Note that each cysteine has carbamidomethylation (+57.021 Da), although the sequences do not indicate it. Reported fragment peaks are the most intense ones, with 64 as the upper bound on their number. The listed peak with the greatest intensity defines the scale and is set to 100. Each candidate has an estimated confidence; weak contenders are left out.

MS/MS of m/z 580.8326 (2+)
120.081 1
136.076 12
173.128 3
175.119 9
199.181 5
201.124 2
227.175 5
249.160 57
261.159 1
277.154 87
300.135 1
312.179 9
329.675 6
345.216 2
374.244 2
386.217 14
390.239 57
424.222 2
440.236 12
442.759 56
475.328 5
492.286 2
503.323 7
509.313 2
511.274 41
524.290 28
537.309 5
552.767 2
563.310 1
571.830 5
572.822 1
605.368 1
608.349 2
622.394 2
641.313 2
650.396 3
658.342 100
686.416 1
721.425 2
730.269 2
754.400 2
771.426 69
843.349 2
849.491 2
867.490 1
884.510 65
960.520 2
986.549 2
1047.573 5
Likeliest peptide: LYLLFAQHR 0.99
Molecular formula: C56H85N15O12; Calculated monoisotopic mass: 1159.6502 Da; Error: +0.4 ppm; Matched intensity: 96%; Residues whose order the peaks leave open: none
Explained peaks: 175.12 [y1 +R], 312.18 [y2 +H], 440.24 [y3 +Q], 511.27 [y4 +A], 658.34 [y5 +F], 329.68 [y5^2], 771.43 [y6 +L], 386.22 [y6^2], 884.51 [y7 +L], 442.76 [y7^2], 1047.57 [y8 +Y], 524.29 [y8^2], 277.15 [b2 +LY], 390.24 [b3 +L], 503.32 [b4 +L], 650.40 [b5 +F], 721.43 [b6 +A], 849.49 [b7 +Q], 986.55 [b8 +H], 641.31 [y5-NH3], 754.40 [y6-NH3], 867.49 [y7-NH3], 249.16 [a2], 475.33 [a4], 622.39 [a5], 571.83 [precursor-H2O^2], 199.18 [internal-LL-CO], 227.18 [internal-LL], 261.16 [internal-LF], 374.24 [internal-LLF], 537.31 [internal-YLLF], 120.08 [imm(F)], 136.08 [imm(Y)]

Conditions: The sample: run type: standard. Fragmentation was carried out by HCD. No biological sample was used; the peptides were synthesised.